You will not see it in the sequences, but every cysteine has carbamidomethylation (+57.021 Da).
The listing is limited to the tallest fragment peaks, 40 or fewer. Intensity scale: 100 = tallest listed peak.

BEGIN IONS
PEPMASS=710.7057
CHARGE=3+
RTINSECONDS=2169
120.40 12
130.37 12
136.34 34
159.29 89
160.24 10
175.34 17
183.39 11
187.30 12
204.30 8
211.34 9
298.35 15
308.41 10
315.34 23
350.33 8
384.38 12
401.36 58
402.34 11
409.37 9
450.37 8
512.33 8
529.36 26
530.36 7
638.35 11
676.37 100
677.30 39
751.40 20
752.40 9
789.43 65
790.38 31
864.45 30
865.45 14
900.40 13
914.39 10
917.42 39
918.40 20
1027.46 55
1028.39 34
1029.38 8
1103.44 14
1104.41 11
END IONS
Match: LPPLTNDLYWQIFQPER - 99%
Mods: none
Calculated monoisotopic mass: 2129.0946 Da
Mass error: +0.3 ppm
Intensity explained: 81%
Bond coverage: 11 of 16
Measured neutral mass: 2129.095 Da
Stretches of unproven order: L1-P3, L4-D7
Peaks accounted for:
m/z 175.34: y1
m/z 401.36: y3
m/z 529.36: y4
m/z 676.37: y5
m/z 789.43: y6
m/z 917.42: y7
m/z 1103.44: y8
m/z 308.41: b3
m/z 751.40: b7
m/z 864.45: b8
m/z 1027.46: b9
m/z 914.39: b15++
m/z 512.33: y4-NH3
m/z 900.40: y7-NH3
m/z 211.34: b2 or b4++
m/z 136.34: imm. Y
m/z 159.29: imm. W
m/z 402.34: y3 M+1
m/z 530.36: y4 M+1
m/z 677.30: y5 M+1
m/z 752.40: b7 M+1
m/z 790.38: y6 M+1
m/z 918.40: y7 M+1
m/z 1028.39: b9 M+1
m/z 1104.41: y8 M+1

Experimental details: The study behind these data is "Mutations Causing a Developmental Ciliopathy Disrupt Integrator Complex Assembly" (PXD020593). The study's record names Drosophila melanogaster and Homo sapiens. Sample details: strain: S2. Digestion protease: trypsin. Measurements were performed with Orbitrap Fusion as the instrument. Expect fragment mass errors of up to 0.5 m/z.